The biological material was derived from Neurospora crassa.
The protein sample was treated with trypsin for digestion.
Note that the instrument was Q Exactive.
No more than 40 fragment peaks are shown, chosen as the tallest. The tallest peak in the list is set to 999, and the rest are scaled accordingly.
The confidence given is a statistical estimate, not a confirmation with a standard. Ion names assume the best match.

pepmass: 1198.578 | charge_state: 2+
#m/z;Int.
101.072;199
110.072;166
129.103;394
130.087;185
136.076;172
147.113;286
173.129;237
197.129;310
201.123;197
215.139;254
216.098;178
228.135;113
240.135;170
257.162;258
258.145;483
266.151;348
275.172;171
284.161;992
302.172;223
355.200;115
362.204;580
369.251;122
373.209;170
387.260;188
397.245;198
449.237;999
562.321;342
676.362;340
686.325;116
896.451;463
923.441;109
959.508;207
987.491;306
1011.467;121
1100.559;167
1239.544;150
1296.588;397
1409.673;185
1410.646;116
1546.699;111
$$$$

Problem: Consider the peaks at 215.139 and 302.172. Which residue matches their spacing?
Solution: For a gap of 87.033, the match is serine (S), with residue mass 87.032.

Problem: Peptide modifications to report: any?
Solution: Modifications to report: none.

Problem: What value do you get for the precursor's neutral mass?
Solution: Evaluating 2 × (m/z − 1.00728) gives 2395.141 Da.

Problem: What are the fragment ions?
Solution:
ion	m/z
imm. Q	101.072
imm. H	110.072
y1-H2O	129.103
y1-NH3	130.087
imm. Y	136.076
y1	147.113
int SI-CO	173.129
b2-H2O	197.129
int SI	201.123
b2	215.139
int SQ	216.098
int NL	228.135
y2-H2O	257.162
y2-NH3	258.145
y2	275.172
b3-H2O	284.161
b3	302.172
y3	362.204
int TSIA	373.209
b4-H2O	397.245
y4	449.237
y5	562.321
y6	676.362
y8	896.451
b9	987.491
y9	1011.467
y12	1296.588
y13	1409.673

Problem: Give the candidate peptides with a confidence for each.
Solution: LTSIASYNHLGNNDGYNLSSQK (very strong)

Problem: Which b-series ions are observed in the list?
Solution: b2, b3 and b9.

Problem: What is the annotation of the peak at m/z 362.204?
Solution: The annotation at m/z 362.204 is y3, which stands for the last 3 residues (SQK), charge 1+.